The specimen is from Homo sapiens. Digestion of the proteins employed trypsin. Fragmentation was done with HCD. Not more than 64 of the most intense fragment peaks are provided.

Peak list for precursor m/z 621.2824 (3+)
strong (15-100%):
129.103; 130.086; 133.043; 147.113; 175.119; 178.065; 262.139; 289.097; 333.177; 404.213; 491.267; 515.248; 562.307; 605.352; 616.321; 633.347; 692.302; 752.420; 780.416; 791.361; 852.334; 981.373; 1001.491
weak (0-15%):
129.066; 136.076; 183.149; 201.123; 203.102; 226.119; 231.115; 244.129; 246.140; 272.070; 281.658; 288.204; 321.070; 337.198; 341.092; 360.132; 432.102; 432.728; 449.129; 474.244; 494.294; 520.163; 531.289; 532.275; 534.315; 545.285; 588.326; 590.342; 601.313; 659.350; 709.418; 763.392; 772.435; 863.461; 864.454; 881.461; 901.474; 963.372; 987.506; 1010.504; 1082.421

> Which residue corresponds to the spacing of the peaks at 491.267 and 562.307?
Here the gap is 71.040, a match for alanine (A) with its residue mass of 71.037.

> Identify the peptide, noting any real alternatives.
#1 [Carbamyl]-RYKAAFTEC[Carbamidomethyl]C[Carbamidomethyl]QAADK: very strong, 99%

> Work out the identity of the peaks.
* 129.103 = y1-H2O
* 130.086 = y1-NH3
* 133.043 = immonium C(cam)
* 136.076 = immonium Y
* 147.113 = y1
* 244.129 = y2-H2O
* 246.140 = b3^2+
* 262.139 = y2
* 281.658 = b4^2+
* 289.097 = internal C[Carbamidomethyl]Q
* 321.070 = internal C[Carbamidomethyl]C[Carbamidomethyl]
* 333.177 = y3
* 360.132 = internal C[Carbamidomethyl]QA
* 404.213 = y4
* 449.129 = internal C[Carbamidomethyl]C[Carbamidomethyl]Q
* 474.244 = b3-NH3
* 491.267 = b3
* 515.248 = y5-NH3
* 520.163 = internal C[Carbamidomethyl]C[Carbamidomethyl]QA
* 532.275 = y5
* 534.315 = a4
* 545.285 = b4-NH3
* 562.307 = b4
* 605.352 = a5
* 616.321 = b5-NH3
* 633.347 = b5
* 692.302 = y6
* 752.420 = a6
* 763.392 = b6-NH3
* 780.416 = b6
* 852.334 = y7
* 881.461 = b7
* 963.372 = y8-H2O
* 981.373 = y8
* 1010.504 = b8
* 1082.421 = y9

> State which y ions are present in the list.
y1, y2, y3, y4, y5, y6, y7, y8 and y9.

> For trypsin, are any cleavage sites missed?
2 found, after R1 and K3.